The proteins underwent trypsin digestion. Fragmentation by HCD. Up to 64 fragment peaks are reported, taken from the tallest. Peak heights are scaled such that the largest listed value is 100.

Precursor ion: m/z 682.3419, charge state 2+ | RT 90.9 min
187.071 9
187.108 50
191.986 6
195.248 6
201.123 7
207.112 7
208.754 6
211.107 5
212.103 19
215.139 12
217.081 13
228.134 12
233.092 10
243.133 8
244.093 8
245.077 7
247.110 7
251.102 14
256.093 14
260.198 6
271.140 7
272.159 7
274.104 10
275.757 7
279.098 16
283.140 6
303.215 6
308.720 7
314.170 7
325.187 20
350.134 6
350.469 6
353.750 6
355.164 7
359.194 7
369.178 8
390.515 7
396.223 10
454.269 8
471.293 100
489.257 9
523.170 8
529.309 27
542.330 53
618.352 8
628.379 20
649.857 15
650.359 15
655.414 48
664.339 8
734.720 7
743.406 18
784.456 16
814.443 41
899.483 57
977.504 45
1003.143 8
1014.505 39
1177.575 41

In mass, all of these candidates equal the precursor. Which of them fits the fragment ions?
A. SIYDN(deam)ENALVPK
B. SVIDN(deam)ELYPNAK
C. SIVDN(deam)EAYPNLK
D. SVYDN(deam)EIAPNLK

Candidate D, SVYDN(deam)EIAPNLK. Matching b and y ions: 1 for A, 2 for B, 3 for C and 9 for D.

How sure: firm
Identified fragments: 187.108 b2, 212.103 int(PN), 215.139 int(EI-28), 217.081 int(N(deam)E-28), 228.134 int(NL), 243.133 int(EI), 245.077 int(N(deam)E), 251.102 int(YD-28), 260.198 y2, 279.098 int(YD), 283.140 int(APN), 314.170 int(EIA), 325.187 int(PNL), 396.223 int(IAPN), 454.269 y4-17, 471.293 y4, 523.170 int(YDN(deam)E), 542.330 y5, 655.414 y6, 784.456 y7, 899.483 y8, 1014.505 y9, 1177.575 y10